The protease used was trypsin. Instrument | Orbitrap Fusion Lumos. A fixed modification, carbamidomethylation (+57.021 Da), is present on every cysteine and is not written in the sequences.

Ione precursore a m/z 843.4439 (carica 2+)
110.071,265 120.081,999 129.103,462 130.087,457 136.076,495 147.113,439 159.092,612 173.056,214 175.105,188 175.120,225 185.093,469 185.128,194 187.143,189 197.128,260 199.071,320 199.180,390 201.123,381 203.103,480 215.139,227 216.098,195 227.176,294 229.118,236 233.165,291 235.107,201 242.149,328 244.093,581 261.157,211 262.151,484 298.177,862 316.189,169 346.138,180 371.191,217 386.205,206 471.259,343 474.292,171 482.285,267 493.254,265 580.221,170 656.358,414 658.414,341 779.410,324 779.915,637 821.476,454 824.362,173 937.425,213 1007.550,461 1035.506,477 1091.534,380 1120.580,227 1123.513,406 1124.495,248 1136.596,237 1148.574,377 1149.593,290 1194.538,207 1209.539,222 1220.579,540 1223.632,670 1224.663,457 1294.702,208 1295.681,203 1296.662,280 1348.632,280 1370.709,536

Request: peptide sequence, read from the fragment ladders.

The precursor, m/z 843.4439 with charge state 2+, has neutral mass 1684.873 Da.

y-ion series, C-terminus onward, starting at 19.018 (water plus a proton):
y1 147.113: +128.095 = K
y? 474.292: +327.179 = residues not identified by this step
y? 658.414: +184.122 = a gap that could be A + L/I
y? 821.476: +163.062 = Y
y? 1007.550: +186.074 = W
y? 1136.596: +129.046 = E
y? 1223.632: +87.036 = S
y? 1370.709: +147.077 = F
Whole peptide (MH+) minus the last y ion: 315.17 = residues not identified by this step

Beginning at a proton (1.007), read the b ions from the N-terminus:
b2 203.103: +202.096 = a gap that could be A + M, or T + T
b3 316.189: +113.086 = L/I

Partial sequence: <202.096>LFSEWY<184.122><327.179>K. L stands for leucine or isoleucine, which have the same mass.

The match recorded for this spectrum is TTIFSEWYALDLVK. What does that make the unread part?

202.096 = TT (calculated 202.095)
184.122 = AL (calculated 184.121)
327.179 = DLV (calculated 327.179)
Peptide mass: 1684.871 Da (calculated).

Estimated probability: 99%
Explained peaks: 147.113 (y1 +K) | 474.292 (y4 +DLV) | 658.414 (y6 +AL) | 821.476 (y7 +Y) | 1007.550 (y8 +W) | 1136.596 (y9 +E) | 1223.632 (y10 +S) | 1370.709 (y11 +F) | 203.103 (b2 +TT) | 316.189 (b3 +I) | 129.103 (y1-H2O) | 130.087 (y1-NH3) | 185.093 (b2-H2O) | 298.177 (b3-H2O) | 175.105 (a2) | 120.081 (immonium F) | 136.076 (immonium Y) | 159.092 (immonium W)